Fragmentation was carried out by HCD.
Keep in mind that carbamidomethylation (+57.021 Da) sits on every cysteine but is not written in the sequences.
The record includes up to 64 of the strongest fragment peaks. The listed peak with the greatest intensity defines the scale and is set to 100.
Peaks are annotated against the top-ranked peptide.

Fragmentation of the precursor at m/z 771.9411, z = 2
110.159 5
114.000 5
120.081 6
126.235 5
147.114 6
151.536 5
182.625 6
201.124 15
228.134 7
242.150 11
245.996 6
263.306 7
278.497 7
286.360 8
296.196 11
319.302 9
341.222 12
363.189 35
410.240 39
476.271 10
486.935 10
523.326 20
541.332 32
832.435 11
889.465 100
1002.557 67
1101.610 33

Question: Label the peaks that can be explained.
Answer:
y(1)+: 147.114
y(3)+: 363.189
y(4)+: 476.271
y(7)+: 832.435
y(8)+: 889.465
y(9)+: 1002.557
y(10)+: 1101.610
b(2)+: 201.124
b(5)+: 541.332
b(3)-H2O+: 296.196
b(5)-H2O+: 523.326
int(QV): 228.134
int(IQ): 242.150
int(IQV): 341.222

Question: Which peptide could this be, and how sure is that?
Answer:
  ISIQVLGQDILSEK	very strong, 99%

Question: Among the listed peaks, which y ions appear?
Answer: y1, y3, y4, y7, y8, y9 and y10.

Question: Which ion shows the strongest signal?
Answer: m/z: 889.465 | Ion: y(8)+ | Description: the last 8 residues (GQDILSEK), charge 1+

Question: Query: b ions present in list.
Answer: b2 and b5.